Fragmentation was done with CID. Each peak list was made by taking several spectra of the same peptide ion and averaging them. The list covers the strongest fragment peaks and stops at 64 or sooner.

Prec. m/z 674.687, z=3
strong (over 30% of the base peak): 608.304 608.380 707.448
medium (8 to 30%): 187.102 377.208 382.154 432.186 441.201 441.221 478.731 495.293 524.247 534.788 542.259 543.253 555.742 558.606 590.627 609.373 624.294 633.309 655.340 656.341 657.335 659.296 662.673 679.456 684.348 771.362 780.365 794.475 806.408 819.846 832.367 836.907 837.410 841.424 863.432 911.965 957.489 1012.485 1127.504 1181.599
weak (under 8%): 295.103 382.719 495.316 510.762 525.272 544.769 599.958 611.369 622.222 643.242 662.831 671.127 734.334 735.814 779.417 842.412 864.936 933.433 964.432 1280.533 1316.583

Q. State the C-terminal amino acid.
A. K, lysine.

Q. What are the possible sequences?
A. RPAVALVSTDGNWITFM(+15.99)K [99%]

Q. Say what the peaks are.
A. 441.221: y3 | 542.259: y4 | 655.340: y5 | 841.424: y6 | 1012.485: y8 | 1127.504: y9 | 495.293: b5 | 608.380: b6 | 707.448: b7 | 794.475: b8 | 1181.599: b12 | 684.348: b13^2 | 864.936: b16^2 | 377.208: y3-CH4SO | 524.247: y4-H2O | 555.742: y9-NH3^2 | 525.272: b11-H2O^2 | 679.456: a7 | 187.102: int VS | 295.103: int FM(+15.99) | 543.253: y4 iso1 | 609.373: b6 iso1